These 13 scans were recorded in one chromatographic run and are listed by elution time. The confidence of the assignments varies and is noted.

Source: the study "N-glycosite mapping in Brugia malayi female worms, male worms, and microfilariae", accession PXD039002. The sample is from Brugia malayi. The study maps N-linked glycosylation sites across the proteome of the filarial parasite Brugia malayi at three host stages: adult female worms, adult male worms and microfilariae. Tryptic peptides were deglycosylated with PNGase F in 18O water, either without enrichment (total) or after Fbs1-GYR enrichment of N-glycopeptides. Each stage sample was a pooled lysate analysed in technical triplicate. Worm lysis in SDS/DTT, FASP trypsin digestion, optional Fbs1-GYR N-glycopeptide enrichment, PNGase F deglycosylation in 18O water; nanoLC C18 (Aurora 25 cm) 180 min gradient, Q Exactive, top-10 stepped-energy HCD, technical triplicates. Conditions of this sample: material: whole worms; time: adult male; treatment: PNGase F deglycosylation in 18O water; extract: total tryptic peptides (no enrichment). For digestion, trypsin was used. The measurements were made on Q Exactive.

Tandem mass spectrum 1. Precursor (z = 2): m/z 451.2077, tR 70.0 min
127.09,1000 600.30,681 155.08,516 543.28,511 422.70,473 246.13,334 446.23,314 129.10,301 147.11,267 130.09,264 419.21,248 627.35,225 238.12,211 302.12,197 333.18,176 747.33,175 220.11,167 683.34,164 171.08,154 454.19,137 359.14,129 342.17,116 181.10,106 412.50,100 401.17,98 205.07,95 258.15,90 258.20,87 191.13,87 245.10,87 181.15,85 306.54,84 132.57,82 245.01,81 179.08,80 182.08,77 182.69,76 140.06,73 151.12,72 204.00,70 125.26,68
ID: GPM(+15.99)GPP(+15.99)GEK (prob. 70%)
Precursor neutral mass: 900.401 Da
Interpreted peaks:
127.09	a2
600.30	y6
155.08	b2
543.28	y5
422.70	y8²⁺
446.23	y4
129.10	y1-H2O
147.11	y1
130.09	y1-NH3
419.21	precursor-CH4SO²⁺
238.12	b3-CH4SO
302.12	b3
333.18	y3
747.33	y7
683.34	y7-CH4SO
171.08	internal-P(+15.99)G
359.14	b4
205.07	internal-M(+15.99)G
258.15	y2-H2O
245.10	internal-PM(+15.99)

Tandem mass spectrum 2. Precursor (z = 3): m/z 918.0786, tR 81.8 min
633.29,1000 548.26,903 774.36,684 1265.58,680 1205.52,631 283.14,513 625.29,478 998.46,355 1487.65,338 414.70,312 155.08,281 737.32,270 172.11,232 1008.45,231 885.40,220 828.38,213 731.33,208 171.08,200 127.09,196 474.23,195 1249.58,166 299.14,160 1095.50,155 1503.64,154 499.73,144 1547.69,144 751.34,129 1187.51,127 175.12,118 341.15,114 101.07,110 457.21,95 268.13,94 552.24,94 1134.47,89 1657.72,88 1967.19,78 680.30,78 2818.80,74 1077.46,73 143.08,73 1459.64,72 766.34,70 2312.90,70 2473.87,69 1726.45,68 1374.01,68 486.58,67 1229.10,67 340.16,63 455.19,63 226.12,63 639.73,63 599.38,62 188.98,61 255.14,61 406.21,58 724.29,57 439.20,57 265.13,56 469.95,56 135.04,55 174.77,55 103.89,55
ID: GPQGPDGQPGADGAPGQP(+15.99)GPP(+15.99)GPP(+15.99)GSP(+15.99)GER (prob. 70%)
Precursor neutral mass: 2751.214 Da
Interpreted peaks:
633.29	y13²⁺
548.26	y11²⁺
774.36	y16²⁺
1265.58	y13
1205.52	b14
283.14	b3
998.46	y10
1487.65	b17
414.70	y8²⁺
155.08	b2
737.32	b8
1008.45	y22²⁺
885.40	y9
828.38	y8
731.33	y7
171.08	internal-P(+15.99)G
127.09	a2
474.23	y4
299.14	internal-GQP(+15.99)
1095.50	y11
499.73	y10²⁺
1187.51	b14-H2O
175.12	y1
341.15	internal-PGAD
101.07	Imm-Q
457.21	y4-NH3
268.13	internal-P(+15.99)GP
552.24	b6
1657.72	b19
1077.46	b12
143.08	internal-P(+15.99)G-CO
340.16	b4
226.12	internal-PQ
255.14	a3
265.13	b3-H2O

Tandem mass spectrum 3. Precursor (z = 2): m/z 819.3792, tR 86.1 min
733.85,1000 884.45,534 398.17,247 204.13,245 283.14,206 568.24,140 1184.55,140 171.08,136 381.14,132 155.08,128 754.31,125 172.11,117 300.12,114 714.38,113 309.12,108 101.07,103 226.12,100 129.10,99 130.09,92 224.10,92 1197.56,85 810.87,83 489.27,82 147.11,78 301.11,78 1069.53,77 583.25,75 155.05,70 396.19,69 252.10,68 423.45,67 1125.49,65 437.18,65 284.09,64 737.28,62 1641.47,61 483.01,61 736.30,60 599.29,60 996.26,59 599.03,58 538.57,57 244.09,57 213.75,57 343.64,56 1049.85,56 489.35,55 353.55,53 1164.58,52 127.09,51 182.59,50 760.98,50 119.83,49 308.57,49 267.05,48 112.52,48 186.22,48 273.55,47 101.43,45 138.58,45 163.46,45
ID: GNPGQDGQP(+15.99)GPQGDIGK (prob. 75%)
Precursor neutral mass: 1636.744 Da
Interpreted peaks:
733.85	y15²⁺
884.45	y9
398.17	internal-PGQD
204.13	y2
283.14	internal-PGQ
568.24	internal-P(+15.99)GPQGD
1184.55	y12
171.08	internal-P(+15.99)G
155.08	internal-PG
754.31	b8
714.38	y7
309.12	b4-NH3
101.07	Imm-Q
226.12	internal-PQ
129.10	y1-H2O
130.09	y1-NH3
810.87	precursor-NH3²⁺
489.27	y5
147.11	y1
301.11	internal-GQD
1069.53	y11
583.25	internal-PGQDGQ
155.05	b2-NH3
396.19	internal-QP(+15.99)GP
252.10	b3-NH3
437.18	b5-NH3
737.28	b8-NH3
736.30	b8-H2O
244.09	internal-QD
127.09	internal-PG-CO

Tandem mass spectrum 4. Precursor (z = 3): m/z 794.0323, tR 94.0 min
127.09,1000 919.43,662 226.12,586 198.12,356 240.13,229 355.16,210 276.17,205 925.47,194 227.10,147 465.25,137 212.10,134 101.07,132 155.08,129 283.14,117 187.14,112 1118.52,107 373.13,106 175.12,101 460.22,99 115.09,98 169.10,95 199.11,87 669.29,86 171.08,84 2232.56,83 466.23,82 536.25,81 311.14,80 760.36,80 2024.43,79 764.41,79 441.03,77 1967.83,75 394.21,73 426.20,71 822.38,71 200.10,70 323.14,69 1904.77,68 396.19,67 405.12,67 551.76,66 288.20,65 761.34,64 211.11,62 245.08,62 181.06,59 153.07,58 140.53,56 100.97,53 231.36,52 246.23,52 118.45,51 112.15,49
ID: (+57.02)-PAPAAPEQAQDEAQPNATMETR (prob. 40%)
Precursor neutral mass: 2379.075 Da
Interpreted peaks:
127.09	a1
919.43	y8
226.12	b2
198.12	a2
240.13	internal-APA
355.16	internal-PEQ
276.17	y2
227.10	internal-PE
465.25	b5
212.10	internal-PN
101.07	Imm-Q
155.08	b1
283.14	internal-PNA
1118.52	y10
373.13	internal-QDE
175.12	y1
460.22	y8²⁺
169.10	internal-AP
199.11	internal-PE-CO
669.29	internal-PEQAQD
466.23	internal-PAAPE
536.25	y4
394.21	b4
426.20	internal-APEQ
822.38	y7
200.10	internal-QA
245.08	internal-DE

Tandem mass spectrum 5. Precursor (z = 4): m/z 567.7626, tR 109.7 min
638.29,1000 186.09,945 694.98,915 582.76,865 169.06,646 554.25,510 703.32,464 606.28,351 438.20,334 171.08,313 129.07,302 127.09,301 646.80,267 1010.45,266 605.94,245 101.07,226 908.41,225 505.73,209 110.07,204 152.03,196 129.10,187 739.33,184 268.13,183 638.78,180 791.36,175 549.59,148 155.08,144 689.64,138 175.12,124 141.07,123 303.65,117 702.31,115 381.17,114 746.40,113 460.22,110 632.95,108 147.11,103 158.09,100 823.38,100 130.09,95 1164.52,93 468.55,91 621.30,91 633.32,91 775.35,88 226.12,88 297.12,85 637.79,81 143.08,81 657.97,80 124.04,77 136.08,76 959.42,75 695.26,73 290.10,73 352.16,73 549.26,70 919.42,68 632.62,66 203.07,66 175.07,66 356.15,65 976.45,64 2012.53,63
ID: GQP(+15.99)GPP(+15.99)GPAGQQGPP(+15.99)GHP(+15.99)GEEGAK (prob. 35%)
Precursor neutral mass: 2267.021 Da
Interpreted peaks:
638.29	y20³⁺
186.09	b2
694.98	y22³⁺
582.76	y12²⁺
169.06	b2-NH3
554.25	y11²⁺
703.32	y7
606.28	y19³⁺ 13C
438.20	internal-P(+15.99)GPP(+15.99)G
171.08	internal-P(+15.99)G
129.07	internal-AG
127.09	internal-GP-CO
646.80	y13²⁺
1010.45	y10
605.94	y19³⁺
101.07	Imm-Q
908.41	y19²⁺
505.73	y10²⁺
110.07	Imm-H
129.10	y1-H2O
739.33	y15²⁺
268.13	internal-P(+15.99)GP
791.36	b9
155.08	internal-GP
381.17	internal-P(+15.99)GPP(+15.99)
147.11	y1
158.09	a2
823.38	y17²⁺
130.09	y1-NH3
1164.52	y12
226.12	internal-GPA
637.79	y13-H2O²⁺
143.08	internal-P(+15.99)G-CO
959.42	b11-NH3
352.16	y7²⁺
549.26	y17³⁺
356.15	b4
976.45	b11

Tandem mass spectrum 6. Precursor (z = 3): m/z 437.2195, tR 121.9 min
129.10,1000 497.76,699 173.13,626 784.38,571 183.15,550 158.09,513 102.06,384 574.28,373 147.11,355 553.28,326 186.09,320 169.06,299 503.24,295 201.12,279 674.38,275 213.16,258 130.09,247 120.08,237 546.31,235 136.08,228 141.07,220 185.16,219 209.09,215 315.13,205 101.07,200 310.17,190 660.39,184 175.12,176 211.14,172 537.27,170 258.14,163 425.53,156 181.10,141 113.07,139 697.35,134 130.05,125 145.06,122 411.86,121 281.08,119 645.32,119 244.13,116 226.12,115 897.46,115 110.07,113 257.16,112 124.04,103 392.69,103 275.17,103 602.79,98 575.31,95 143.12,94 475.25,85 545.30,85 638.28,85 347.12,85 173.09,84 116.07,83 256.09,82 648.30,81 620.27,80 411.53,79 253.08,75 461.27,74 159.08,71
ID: NAEPISGSDKYK selected as M+1 (prob. 99%)
Mods: none | Elemental formula: C56H89N15O21 | Precursor neutral mass: 1308.637 Da (M+1 peak)
Interpreted peaks:
129.10	y1-H2O
497.76	y9²⁺
784.38	y7
158.09	a2
102.06	Imm-E
147.11	y1
553.28	y10-H2O²⁺
186.09	b2
169.06	b2-NH3
130.09	y1-NH3
136.08	Imm-Y
315.13	b3
310.17	y2
258.14	internal-ISG
697.35	y6
897.46	y8
392.69	y7²⁺
347.12	internal-SGSD

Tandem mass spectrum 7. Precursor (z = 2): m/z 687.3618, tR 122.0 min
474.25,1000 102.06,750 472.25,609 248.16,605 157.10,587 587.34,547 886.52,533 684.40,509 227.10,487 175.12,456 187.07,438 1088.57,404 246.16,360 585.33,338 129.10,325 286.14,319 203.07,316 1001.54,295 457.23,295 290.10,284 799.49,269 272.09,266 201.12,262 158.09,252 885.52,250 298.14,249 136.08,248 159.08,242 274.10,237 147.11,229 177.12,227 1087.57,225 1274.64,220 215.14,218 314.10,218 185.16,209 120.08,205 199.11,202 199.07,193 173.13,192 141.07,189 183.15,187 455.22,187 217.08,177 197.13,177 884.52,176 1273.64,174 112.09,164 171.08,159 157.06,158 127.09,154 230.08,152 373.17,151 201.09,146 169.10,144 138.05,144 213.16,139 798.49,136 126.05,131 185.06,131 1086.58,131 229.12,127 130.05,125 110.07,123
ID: VGESDSIVLPEAR selected as M+2 (prob. 99%)
Mods: none | Elemental formula: C58H98N16O22 | Precursor neutral mass: 1372.709 Da (M+2 peak)
Interpreted peaks:
102.06	Imm-E
472.25	y4
157.10	b2
886.52	y8 13C2
684.40	y6
175.12	y1
1088.57	y10 13C2
246.16	y2
585.33	y5
129.10	a2
286.14	b3
290.10	internal-SDS
272.09	internal-SDS-H2O
158.09	y1-NH3
885.52	y8 13C
298.14	internal-PEA
274.10	internal-GES
1087.57	y10 13C
455.22	y4-NH3
884.52	y8
112.09	Imm-R-NH3
373.17	b4
1086.58	y10

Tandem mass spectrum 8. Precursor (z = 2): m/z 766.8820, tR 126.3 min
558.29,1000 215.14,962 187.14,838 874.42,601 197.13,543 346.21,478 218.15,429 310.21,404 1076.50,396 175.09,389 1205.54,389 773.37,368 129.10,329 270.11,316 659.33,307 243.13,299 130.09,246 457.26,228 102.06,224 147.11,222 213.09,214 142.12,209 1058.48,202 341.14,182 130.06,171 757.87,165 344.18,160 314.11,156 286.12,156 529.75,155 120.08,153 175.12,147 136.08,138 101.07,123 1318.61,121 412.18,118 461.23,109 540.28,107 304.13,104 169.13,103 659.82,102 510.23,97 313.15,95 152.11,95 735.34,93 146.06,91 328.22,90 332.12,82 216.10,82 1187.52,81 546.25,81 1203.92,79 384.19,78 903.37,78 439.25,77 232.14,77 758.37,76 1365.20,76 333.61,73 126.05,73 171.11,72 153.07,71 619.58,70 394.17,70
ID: ITIEW(+15.99)TNTPDGAAK (prob. 75%)
Precursor neutral mass: 1531.749 Da
Interpreted peaks:
558.29	y6
215.14	b2
187.14	a2
874.42	b7
197.13	b2-H2O
346.21	y4
218.15	y2
310.21	b3-H2O
1076.50	y10
1205.54	y11
773.37	y8
129.10	y1-H2O
270.11	internal-PDG
659.33	b5
243.13	internal-IE
130.09	y1-NH3
457.26	b4
102.06	Imm-E
147.11	y1
213.09	internal-PD
1058.48	y10-H2O
341.14	internal-PDGA
757.87	precursor-H2O²⁺
344.18	internal-TIE
314.11	internal-EW(+15.99)-H2O
286.12	internal-W(+15.99)T-H2O
529.75	y10-H2O²⁺
1318.61	y12
412.18	internal-PDGAA
461.23	y5
540.28	y6-H2O
304.13	internal-W(+15.99)T
659.82	y12²⁺
313.15	internal-NTP
328.22	b3
332.12	internal-EW(+15.99)
216.10	internal-TN
1187.52	y11-H2O
546.25	internal-TIEW(+15.99)
439.25	b4-H2O
758.37	precursor-NH3²⁺

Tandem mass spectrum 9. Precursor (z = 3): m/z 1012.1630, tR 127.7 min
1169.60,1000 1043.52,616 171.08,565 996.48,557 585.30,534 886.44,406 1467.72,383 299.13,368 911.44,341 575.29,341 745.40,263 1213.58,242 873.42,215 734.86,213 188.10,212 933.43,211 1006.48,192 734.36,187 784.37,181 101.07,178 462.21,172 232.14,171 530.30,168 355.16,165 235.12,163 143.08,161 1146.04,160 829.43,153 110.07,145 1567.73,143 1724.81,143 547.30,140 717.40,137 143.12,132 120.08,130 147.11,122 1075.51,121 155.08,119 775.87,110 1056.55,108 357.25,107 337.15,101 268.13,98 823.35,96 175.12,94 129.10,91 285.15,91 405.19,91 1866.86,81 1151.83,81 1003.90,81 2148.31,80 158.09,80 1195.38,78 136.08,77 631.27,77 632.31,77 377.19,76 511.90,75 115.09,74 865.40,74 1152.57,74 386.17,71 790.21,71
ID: GLP(+15.99)GPHGLP(+15.99)GQP(+15.99)GPP(+15.99)GSP(+15.99)GQP(+15.99)GLGGNQGLQGR (prob. 35%)
Precursor neutral mass: 3033.467 Da
Interpreted peaks:
1169.60	y12
1043.52	b11
171.08	internal-P(+15.99)G
996.48	y21²⁺
585.30	y12²⁺
886.44	y9
1467.72	y15
299.13	internal-P(+15.99)GQ
911.44	y19²⁺
575.29	b6
745.40	b8
1213.58	b13
734.86	y15²⁺ 13C
933.43	b20²⁺
1006.48	precursor-NH3³⁺
734.36	y15²⁺
784.37	b17²⁺
101.07	Imm-Q
462.21	internal-P(+15.99)GPHG
232.14	y2
530.30	y5
355.16	internal-PP(+15.99)GS
235.12	internal-PH
143.08	internal-P(+15.99)G-CO
829.43	y8
110.07	Imm-H
1567.73	b17
1724.81	y18
547.30	a6
717.40	a8
143.12	a2
155.08	internal-GP
775.87	b17-NH3²⁺
1056.55	y11
268.13	internal-P(+15.99)GP
175.12	y1
285.15	internal-GLGG
405.19	internal-P(+15.99)GPH
158.09	y1-NH3
632.31	b7
1152.57	y12-NH3
386.17	internal-SP(+15.99)GQ

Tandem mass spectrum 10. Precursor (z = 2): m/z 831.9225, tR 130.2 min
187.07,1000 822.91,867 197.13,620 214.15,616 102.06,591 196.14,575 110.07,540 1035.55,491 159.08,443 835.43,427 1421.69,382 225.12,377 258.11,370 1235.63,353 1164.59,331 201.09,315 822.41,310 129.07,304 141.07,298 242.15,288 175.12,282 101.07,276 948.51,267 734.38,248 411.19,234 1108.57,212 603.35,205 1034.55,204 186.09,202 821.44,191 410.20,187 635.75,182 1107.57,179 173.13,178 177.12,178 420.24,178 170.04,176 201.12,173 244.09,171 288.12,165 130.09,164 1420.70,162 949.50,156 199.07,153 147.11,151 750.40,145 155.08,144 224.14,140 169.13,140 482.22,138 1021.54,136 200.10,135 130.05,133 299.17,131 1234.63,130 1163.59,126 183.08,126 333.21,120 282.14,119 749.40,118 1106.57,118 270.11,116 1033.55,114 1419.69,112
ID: QLGEAESLTMANLQR selected as M+2 (prob. 70%)
Precursor neutral mass: 1661.830 Da (M+2 peak)
Interpreted peaks:
822.91	precursor-NH3²⁺ 13C
214.15	a2
102.06	Imm-E
1035.55	y9 13C2
1421.69	y13 13C2
225.12	b2-NH3
822.41	precursor-NH3²⁺
242.15	b2
175.12	y1
101.07	a1
411.19	b4-NH3
1034.55	y9 13C
410.20	b4-H2O
1420.70	y13 13C
224.14	b2-H2O
482.22	b5-NH3
299.17	b3
282.14	b3-NH3
1033.55	y9
1419.69	y13

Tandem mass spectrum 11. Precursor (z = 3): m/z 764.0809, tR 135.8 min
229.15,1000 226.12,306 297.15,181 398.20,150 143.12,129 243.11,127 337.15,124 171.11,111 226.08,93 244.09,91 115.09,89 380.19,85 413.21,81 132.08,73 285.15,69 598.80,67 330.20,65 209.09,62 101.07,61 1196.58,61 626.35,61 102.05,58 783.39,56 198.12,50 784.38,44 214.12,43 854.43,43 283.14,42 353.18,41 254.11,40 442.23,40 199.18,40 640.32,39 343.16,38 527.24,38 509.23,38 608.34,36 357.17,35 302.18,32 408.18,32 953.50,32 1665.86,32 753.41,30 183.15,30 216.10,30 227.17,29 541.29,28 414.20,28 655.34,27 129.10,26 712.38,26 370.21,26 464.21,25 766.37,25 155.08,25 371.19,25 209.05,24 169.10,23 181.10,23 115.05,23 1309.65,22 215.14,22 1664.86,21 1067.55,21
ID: AVNQPSSVAVNEILIEPQATPI (prob. 99%)
Mods: none | Elemental formula: C101H168N26O34 | Precursor mass error: -0.3 ppm | Precursor neutral mass: 2289.221 Da
Interpreted peaks:
229.15	y2
226.12	internal-QP
297.15	internal-PQA
398.20	internal-PQAT
143.12	a2
243.11	internal-NQ
171.11	b2
226.08	internal-NE-H2O
244.09	internal-NE
413.21	b4
285.15	b3
330.20	y3
101.07	Imm-Q
1196.58	b12
626.35	y6
102.05	Imm-E
783.39	b8
198.12	internal-QP-CO
214.12	internal-VN
854.43	b9
442.23	internal-PSSVA
199.18	internal-IL-CO
343.16	internal-VNE
608.34	y6-H2O
357.17	internal-NEI
953.50	b10
1665.86	b16 13C
216.10	internal-NE-CO
227.17	internal-IL
541.29	internal-PSSVAV
414.20	internal-AVNE
766.37	b8-NH3
371.19	internal-PSSV
1309.65	b13
1664.86	b16
1067.55	b11

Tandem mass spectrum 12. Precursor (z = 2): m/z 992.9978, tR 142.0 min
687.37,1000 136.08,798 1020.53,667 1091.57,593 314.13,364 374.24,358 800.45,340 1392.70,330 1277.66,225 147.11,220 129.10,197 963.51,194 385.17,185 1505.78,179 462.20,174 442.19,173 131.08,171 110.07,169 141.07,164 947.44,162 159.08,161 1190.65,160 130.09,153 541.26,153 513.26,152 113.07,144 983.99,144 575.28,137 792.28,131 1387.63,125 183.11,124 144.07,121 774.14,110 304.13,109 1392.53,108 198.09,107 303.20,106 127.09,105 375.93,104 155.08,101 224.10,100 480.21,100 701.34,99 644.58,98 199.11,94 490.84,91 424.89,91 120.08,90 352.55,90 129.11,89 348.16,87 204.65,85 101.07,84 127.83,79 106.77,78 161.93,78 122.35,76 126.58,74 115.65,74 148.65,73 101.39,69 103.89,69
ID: GTGTYLN(+0.98)SVAGYLPTDAGVK (prob. 90%)
Mods: deamidation on N7 | Elemental formula: C88H137N21O31 | Precursor mass error: +1.1 ppm | Precursor neutral mass: 1983.981 Da
Interpreted peaks:
687.37	y7
136.08	Imm-Y
1020.53	y10
1091.57	y11
314.13	internal-PTD
374.24	y4
800.45	y8
1392.70	y14
1277.66	y13
147.11	y1
129.10	y1-H2O
963.51	y9
385.17	internal-PTDA
1505.78	y15
462.20	b5-H2O
442.19	internal-PTDAG
131.08	a2
141.07	b2-H2O
947.44	b10-H2O
159.08	b2
1190.65	y12
130.09	y1-NH3
541.26	internal-PTDAGV
983.99	precursor-H2O²⁺
575.28	b6-H2O
198.09	b3-H2O
303.20	y3
480.21	b5
199.11	internal-PT

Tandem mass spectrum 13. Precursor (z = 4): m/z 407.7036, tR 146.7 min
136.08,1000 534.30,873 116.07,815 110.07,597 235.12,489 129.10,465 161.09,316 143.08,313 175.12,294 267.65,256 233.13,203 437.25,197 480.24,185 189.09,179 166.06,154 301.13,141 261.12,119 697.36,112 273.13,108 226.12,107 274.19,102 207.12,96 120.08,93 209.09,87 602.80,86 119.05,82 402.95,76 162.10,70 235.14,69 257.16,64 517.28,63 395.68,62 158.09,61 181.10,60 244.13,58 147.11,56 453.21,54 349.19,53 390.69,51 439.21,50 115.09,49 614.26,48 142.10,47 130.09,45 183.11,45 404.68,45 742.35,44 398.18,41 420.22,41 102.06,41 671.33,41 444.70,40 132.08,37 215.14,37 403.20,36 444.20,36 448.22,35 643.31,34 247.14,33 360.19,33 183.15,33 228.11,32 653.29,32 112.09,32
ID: STPHYTDKYPYVR selected as M+1 (prob. 99%)
Mods: none | Elemental formula: C75H107N19O22 | Precursor neutral mass: 1626.785 Da (M+1 peak)
Interpreted peaks:
136.08	Imm-Y
534.30	y4
110.07	Imm-H
235.12	internal-PH
161.09	a2
175.12	y1
267.65	y4²⁺
233.13	internal-YP-CO
437.25	y3
480.24	y11³⁺
189.09	b2
301.13	internal-HY
261.12	internal-YP
697.36	y5
273.13	internal-HY-CO
274.19	y2
207.12	internal-PH-CO
602.80	y9²⁺
402.95	precursor-H2O⁴⁺
257.16	y2-NH3
517.28	y4-NH3
158.09	y1-NH3
244.13	internal-DK
349.19	y5²⁺
614.26	internal-PHYTD
742.35	internal-PHYTDK
398.18	internal-PHY
420.22	y3-NH3
671.33	y10²⁺
403.20	precursor-H2O⁴⁺ 13C
360.19	internal-PYV
112.09	Imm-R-NH3